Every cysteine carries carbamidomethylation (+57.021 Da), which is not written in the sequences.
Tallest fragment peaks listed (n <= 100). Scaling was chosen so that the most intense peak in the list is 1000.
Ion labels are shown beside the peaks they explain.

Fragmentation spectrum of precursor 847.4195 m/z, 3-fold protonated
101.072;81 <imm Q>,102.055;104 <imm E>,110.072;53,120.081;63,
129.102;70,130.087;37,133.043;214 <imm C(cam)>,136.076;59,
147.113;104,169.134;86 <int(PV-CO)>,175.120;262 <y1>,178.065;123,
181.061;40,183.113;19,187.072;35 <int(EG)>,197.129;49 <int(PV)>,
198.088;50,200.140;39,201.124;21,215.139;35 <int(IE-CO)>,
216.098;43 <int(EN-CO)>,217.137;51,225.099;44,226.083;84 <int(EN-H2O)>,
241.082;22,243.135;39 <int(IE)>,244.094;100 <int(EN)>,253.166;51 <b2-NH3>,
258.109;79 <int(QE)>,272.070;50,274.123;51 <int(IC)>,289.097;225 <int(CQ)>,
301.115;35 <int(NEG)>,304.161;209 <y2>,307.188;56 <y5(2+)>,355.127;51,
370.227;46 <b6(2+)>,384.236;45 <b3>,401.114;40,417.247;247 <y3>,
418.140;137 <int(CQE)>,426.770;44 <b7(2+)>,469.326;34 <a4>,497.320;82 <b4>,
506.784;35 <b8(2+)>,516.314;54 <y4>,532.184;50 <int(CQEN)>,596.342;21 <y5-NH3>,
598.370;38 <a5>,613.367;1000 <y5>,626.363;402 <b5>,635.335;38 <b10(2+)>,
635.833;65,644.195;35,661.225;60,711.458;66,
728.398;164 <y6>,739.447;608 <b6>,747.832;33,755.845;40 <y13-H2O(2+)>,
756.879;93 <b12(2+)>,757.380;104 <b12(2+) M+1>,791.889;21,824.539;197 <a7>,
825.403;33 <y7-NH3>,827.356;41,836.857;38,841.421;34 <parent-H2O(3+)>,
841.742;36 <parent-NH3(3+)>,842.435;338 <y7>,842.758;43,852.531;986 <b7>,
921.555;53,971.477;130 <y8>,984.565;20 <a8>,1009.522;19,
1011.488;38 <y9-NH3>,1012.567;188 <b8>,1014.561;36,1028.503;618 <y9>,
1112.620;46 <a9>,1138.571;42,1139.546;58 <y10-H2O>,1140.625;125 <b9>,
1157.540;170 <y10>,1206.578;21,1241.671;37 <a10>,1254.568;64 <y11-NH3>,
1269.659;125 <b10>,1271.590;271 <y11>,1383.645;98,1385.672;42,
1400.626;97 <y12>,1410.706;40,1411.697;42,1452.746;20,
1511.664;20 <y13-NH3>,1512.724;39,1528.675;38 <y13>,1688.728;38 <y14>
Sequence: LRNIELICQENEGENDPVLQ(+0.98)R
Est. probability: 99%
Mods: deamidation on Q20; Molecular formula: C105H174N32O39S; Precursor mass error: +1.2 ppm; Explained intensity: 83%; Neutral mass: 2539.237 Da; Stretches of unproven order: L1-N3

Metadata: Species sampled: Homo sapiens. Fragmentation by HCD.